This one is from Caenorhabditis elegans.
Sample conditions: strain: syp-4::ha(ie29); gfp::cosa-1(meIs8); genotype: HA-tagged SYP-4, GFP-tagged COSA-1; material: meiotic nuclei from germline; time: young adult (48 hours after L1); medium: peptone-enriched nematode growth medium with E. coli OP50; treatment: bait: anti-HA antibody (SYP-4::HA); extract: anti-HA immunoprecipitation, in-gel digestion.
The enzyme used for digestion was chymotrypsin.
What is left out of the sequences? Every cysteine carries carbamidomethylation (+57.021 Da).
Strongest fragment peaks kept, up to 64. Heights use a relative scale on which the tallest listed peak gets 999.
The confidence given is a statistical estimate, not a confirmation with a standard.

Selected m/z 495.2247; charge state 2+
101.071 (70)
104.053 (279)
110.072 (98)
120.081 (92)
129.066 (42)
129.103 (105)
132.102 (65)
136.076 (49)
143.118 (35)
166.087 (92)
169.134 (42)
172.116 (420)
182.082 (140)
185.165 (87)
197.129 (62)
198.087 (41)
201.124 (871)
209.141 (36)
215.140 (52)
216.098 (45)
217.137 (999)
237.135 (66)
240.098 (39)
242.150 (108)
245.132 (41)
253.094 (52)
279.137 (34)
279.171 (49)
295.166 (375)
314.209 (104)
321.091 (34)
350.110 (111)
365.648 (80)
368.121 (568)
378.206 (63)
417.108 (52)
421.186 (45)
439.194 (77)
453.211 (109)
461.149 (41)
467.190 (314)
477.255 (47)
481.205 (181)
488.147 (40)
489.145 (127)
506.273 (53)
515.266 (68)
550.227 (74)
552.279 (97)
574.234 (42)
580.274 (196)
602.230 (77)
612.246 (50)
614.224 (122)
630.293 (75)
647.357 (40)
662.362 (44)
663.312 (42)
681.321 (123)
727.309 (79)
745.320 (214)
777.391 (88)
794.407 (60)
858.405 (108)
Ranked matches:
1. MIDDHVM[+15.9949]L (prob. 99%)
Modified residues: oxidation on M7
Chemical formula: C41H68N10O14S2
Calculated monoisotopic mass: 988.4358 Da
Mass error: -1.0 ppm
Intensity explained: 44%
Cleavages seen: 7 of 7
Protein: Proteasome subunit alpha type-7 (pas-4, Q95005)
Residues: 65-72
Protein's organism: Caenorhabditis elegans
Specificity: one end was not made by the enzyme
Assigned peaks: 132.102 is y1; 279.137 is y2; 378.206 is y3; 515.266 is y4; 630.293 is y5; 745.320 is y6; 858.405 is y7; 245.132 is b2; 612.246 is b5; 215.140 is y2-CH4SO; 314.209 is y3-CH4SO; 681.321 is y6-CH4SO; 727.309 is y6-H2O; 794.407 is y7-CH4SO; 217.137 is a2; 368.121 is DDH internal; 467.190 is DDHV internal; 481.205 is IDDH internal; 104.053 is imm(M); 110.072 is imm(H)